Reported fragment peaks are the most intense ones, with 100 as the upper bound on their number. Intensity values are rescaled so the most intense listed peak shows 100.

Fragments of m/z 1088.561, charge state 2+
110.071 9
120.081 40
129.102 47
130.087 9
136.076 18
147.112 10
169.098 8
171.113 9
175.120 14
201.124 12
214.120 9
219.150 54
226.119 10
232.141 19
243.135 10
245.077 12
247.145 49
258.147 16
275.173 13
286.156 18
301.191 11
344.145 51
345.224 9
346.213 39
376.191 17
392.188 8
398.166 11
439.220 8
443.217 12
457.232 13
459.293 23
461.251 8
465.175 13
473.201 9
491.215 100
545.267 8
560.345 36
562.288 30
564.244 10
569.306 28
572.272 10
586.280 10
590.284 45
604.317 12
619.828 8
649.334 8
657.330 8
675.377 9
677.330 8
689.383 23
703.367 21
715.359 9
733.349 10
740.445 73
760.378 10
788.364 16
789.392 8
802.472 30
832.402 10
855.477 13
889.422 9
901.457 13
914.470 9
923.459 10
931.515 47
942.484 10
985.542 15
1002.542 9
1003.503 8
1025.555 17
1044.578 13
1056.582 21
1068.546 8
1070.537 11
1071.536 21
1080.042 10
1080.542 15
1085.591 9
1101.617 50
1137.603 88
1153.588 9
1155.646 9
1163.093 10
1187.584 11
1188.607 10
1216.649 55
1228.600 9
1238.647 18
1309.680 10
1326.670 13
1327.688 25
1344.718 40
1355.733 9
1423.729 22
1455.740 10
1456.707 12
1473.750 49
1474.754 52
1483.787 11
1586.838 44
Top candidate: FVEDVLEQDGIELETLAQK (prob. 99%)
Modifications: none
Chemical formula: C96H154N22O35
Calculated monoisotopic mass: 2175.0947 Da
Share of listed intensity explained: 58%
Protein: ATP/GTP-binding site motif A (P-loop) (MMP0755, Q6LZ74)
Species: Methanococcus maripaludis
Precursor neutral mass: 2175.107 Da
Order not fixed by the main ion series: F1-V2, G10-I11
Marked peaks:
- 120.081: imm. F
- 129.102: y1-H2O
- 130.087: y1-NH3
- 147.112: y1
- 171.113: internal GI
- 219.150: a2
- 243.135: internal LE
- 245.077: internal ED
- 247.145: b2
- 258.147: y2-NH3
- 275.173: y2
- 344.145: internal VED
- 346.213: y3
- 376.191: b3
- 443.217: internal VEDV
- 457.232: internal EDVL
- 459.293: y4
- 473.201: b4-H2O
- 491.215: b4
- 560.345: y5
- 562.288: a5
- 572.272: b5-H2O
- 590.284: b5
- 675.377: a6
- 689.383: y6
- 703.367: b6
- 802.472: y7
- 832.402: b7
- 914.470: y8-NH3
- 931.515: y8
- 1080.042: prec-NH3^2
- 1080.542: prec-NH3^2 iso1
- 1101.617: y10
- 1216.649: y11
- 1327.688: y12-NH3
- 1344.718: y12
- 1455.740: y13-H2O
- 1456.707: y13-NH3
- 1473.750: y13
- 1474.754: y13 iso1
- 1586.838: y14
Likely interfering peptide: VWYDIYTPQSFGGDVIGQTPANDPANLIGR, charge 3, m/z 1088.88; its peaks: y1 175.120, y2 232.141, b2 286.156, y3 345.224, b4 564.244, b5 677.330, y7 740.445, y8 855.477, y11 1137.603, y12 1238.647, y14 1423.729

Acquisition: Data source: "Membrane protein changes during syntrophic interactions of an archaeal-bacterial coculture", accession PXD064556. Species in the dataset: Nitratidesulfovibrio vulgaris str. Hildenborough and Methanococcus maripaludis S2. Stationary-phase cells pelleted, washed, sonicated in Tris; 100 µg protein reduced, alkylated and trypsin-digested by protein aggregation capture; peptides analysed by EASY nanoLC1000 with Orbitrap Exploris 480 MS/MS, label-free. Sample conditions: treatment: monoculture; material: whole cells; medium: CCMA medium, anaerobic, 37 °C; time: stationary phase. Enzyme used for proteolysis: trypsin. Mass spectrometer Orbitrap Exploris 480, fragmentation HCD.